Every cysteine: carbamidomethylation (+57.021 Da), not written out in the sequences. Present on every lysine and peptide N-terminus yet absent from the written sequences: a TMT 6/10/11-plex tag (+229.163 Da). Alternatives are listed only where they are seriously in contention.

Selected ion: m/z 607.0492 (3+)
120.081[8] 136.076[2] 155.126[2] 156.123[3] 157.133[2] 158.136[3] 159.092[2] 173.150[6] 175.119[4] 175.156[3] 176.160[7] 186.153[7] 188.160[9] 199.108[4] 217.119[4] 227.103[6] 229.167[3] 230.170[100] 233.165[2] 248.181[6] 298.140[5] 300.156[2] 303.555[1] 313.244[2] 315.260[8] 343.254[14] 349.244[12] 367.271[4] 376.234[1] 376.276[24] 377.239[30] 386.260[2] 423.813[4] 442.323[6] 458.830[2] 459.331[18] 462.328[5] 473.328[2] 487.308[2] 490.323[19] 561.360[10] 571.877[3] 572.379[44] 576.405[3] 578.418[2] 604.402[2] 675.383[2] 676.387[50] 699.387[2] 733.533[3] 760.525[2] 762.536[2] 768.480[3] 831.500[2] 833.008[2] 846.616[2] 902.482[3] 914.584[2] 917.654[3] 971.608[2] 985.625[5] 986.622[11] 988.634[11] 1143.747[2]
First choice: FLADPEALKK
Match probability: 0.99
Calculated mass: 1818.1224 Da | Precursor error: +1.9 ppm | Bonds covered: 8 of 9 | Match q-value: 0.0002 | Observed mass: 1818.126 Da
Interpreted peaks: 376.28 is y1, 733.53 is y2, 367.27 is y2^2, 846.62 is y3, 423.81 is y3^2, 917.65 is y4, 459.33 is y4^2, 1143.75 is y6, 572.38 is y6^2, 377.24 is b1, 490.32 is b2, 561.36 is b3, 676.39 is b4, 902.48 is b6, 349.24 is a1, 462.33 is a2, 199.11 is internal-PE-CO, 227.10 is internal-PE, 298.14 is internal-PEA, 300.16 is internal-LAD, 768.48 is internal-PEALK, 120.08 is F immonium, 230.17 is intact tag

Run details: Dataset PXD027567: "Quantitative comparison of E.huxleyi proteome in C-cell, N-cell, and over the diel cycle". Sampled organism(s): Emiliania huxleyi. Proteins were cut into peptides with trypsin. The instrument was Q Exactive HF, and the fragmentation method was HCD.